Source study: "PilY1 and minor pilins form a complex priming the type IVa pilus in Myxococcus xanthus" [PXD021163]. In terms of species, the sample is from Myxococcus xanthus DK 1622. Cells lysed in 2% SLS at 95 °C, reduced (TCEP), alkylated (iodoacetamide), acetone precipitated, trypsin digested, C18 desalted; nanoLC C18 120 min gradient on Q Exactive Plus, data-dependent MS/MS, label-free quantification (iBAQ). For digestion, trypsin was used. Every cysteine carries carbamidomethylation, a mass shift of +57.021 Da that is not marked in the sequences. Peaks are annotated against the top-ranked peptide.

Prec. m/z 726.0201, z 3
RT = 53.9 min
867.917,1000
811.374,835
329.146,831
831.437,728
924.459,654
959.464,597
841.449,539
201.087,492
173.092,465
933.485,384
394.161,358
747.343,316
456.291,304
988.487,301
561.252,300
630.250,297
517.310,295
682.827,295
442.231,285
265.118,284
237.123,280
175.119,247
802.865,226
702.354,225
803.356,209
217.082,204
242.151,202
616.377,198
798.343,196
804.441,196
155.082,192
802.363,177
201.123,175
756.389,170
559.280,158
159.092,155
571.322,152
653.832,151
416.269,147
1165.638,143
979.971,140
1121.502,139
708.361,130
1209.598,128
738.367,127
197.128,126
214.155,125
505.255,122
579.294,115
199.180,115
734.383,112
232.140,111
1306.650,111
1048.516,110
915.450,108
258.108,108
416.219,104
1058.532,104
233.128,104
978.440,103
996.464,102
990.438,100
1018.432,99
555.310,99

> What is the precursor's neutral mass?
Taking the proton mass 1.00728 off the m/z and then multiplying by 3 gives 2175.038 Da.

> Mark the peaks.
175.119 [y1 +R], 232.140 [y2 +G], 517.310 [y5 +TAI], 616.377 [y6 +V], 804.441 [y8 +GM], 933.485 [y9 +E], 1048.516 [y10 +D], 682.827 [y12(2+) +CR], 747.343 [y13(2+) +E], 811.374 [y14(2+) +Q], 867.917 [y15(2+) +L], 924.459 [y16(2+) +L], 988.487 [y17(2+) +Q], 201.087 [b2 +AE], 329.146 [b3 +Q], 442.231 [b4 +L], 555.310 [b5 +L], 802.363 [y14-18(2+)], 802.865 [y14-17(2+)], 915.450 [y16-18(2+)], 979.971 [y17-17(2+)], 173.092 [a2], 201.123 [int(VT)], 214.155 [int(QL-28)], 242.151 [int(QL)], 258.108 [int(EQ)]

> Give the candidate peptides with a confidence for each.
AEQLLQECRDEGMVTAIGR (very high, 99%)

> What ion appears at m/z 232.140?
m/z 232.140, ion y2, the last 2 residues (GR), charge 1+.